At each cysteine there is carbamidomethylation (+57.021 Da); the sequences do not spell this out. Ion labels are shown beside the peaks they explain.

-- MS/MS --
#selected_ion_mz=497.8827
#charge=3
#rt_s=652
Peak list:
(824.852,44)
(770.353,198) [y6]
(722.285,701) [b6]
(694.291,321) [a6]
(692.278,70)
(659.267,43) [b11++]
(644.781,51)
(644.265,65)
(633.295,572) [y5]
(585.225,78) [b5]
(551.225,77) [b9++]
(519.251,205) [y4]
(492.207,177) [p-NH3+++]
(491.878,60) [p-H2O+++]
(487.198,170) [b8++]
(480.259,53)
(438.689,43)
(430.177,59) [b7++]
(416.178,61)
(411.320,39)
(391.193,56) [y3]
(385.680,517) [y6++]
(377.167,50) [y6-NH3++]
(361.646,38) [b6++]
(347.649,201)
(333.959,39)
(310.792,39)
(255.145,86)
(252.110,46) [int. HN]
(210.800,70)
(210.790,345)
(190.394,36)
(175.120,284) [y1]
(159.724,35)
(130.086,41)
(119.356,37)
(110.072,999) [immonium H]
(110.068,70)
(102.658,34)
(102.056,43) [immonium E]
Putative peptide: (pyro)-QDRDSHHNQSER
Reliability: almost certain
Modifications: cyclisation to pyroglutamate on the N-terminus
Formula: C57H86N24O24
Share of listed intensity explained: 76%
Backbone bonds with an ion: 6 of 11
Protein: Repetin (RPTN, Q6XPR3)
Taxon: Homo sapiens
Neutral mass: 1490.626 Da
Residues the ladder does not order: Q1-S5, S10-E11

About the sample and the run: Derived from Homo sapiens. Experimental condition: material: stimulated saliva; extract: LysC and trypsin digest; method: nano-LC C18 reversed phase, Q Exactive HF, top12 DDA HCD. Digestion was done with trypsin. Fragmentation = HCD.